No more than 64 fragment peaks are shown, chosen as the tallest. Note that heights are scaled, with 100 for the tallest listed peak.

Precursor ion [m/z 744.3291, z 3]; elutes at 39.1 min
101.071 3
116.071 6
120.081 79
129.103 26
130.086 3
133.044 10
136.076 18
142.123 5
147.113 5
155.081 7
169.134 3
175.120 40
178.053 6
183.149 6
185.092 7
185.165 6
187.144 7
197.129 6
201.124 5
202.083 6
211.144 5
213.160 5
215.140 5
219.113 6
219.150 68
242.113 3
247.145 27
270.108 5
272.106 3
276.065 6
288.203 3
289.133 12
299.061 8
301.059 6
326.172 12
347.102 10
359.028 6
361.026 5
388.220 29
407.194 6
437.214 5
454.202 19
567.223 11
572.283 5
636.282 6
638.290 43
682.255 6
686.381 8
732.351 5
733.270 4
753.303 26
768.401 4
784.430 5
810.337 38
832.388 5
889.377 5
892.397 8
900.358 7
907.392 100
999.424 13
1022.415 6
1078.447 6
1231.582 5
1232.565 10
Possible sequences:
1) VFADC(+57.02)KYDPLDPGDSNFDR	0.99
Mods: carbamidomethylation on C5 | Monoisotopic mass: 2229.9637 Da | Mass error: +0.8 ppm | Share of listed intensity explained: 69% | Bonds covered: 8 of 18 | Protein: Dynein axonemal heavy chain 17 (DNAH17, Q9UFH2) | Residues: 470-488 | Species: Homo sapiens | Neutral mass: 2229.965 Da | Stretches of unproven order: V1-F2, A3-D8, P9-L10, G13-D14, S15-N16, F17-D18
Assigned peaks: 120.081 (imm(F)); 133.044 (imm(C(cam))); 136.076 (imm(Y)); 155.081 (int. PG); 175.120 (y1); 183.149 (int. PL-CO); 202.083 (int. SN); 211.144 (int. PL); 219.113 (y3 2+); 219.150 (a2); 247.145 (b2); 270.108 (int. DPG); 276.065 (int. DC(+57.02)); 289.133 (int. C(+57.02)K); 326.172 (int. DPL); 347.102 (int. ADC(+57.02)); 407.194 (int. KYD); 437.214 (y3); 454.202 (y8 2+); 567.223 (int. DC(+57.02)KY); 638.290 (y5); 810.337 (y7); 889.377 (y8-H2O); 907.392 (y8); 999.424 (b8); 1022.415 (y9); 1232.565 (y11)

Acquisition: Organism of origin: Homo sapiens. Sample details: material: ejaculated spermatozoa. enzyme=trypsin. The data were collected using HCD fragmentation.